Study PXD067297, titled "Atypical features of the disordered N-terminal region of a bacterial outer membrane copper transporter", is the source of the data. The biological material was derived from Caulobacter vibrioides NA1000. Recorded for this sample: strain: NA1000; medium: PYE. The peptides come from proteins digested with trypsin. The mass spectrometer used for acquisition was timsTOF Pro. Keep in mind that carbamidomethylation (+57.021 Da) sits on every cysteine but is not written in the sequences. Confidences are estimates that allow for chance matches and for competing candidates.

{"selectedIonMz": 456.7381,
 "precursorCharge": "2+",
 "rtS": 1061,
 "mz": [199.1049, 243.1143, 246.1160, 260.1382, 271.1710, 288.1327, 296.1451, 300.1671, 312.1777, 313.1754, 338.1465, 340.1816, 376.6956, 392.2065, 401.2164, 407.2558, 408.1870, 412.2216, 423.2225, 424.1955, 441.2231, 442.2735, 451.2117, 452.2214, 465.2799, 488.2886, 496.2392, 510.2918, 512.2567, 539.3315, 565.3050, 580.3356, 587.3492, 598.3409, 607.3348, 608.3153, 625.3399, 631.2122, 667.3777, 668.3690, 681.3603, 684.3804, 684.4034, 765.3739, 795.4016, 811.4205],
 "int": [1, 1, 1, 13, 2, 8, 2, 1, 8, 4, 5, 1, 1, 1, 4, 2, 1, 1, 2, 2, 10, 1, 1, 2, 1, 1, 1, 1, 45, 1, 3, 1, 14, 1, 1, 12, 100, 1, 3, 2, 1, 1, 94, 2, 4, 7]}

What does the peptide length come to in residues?
It has 7 residues.

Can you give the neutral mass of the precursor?
From (m/z − 1.00728) × 2 we get 911.462 Da.

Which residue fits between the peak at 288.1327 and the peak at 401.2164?
The separation is 113.0837, consistent with leucine or isoleucine (L/I) at residue mass 113.0841.

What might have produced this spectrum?
TWLAEHR
Assignment confidence: near certain

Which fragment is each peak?
y2 (312.1777), y3 (441.2231), y4 (512.2567), y5 (625.3399), y5^2+ (313.1754), y6 (811.4205), b2 (288.1327), b3 (401.2164), y3-NH3 (424.1955), y5-H2O (607.3348), y5-NH3 (608.3153), a2 (260.1382), AEH internal (338.1465)

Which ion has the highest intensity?
m/z 625.3399, ion y5, the last 5 residues (LAEHR), charge 1+.

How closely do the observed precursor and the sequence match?
m/z (calc) = 456.7380; error = +0.3 ppm.

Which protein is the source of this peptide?
peptidoglycan lytic exotransglycosylase (CCNA_03856, A0A0H3CDC9), residues 270 to 276.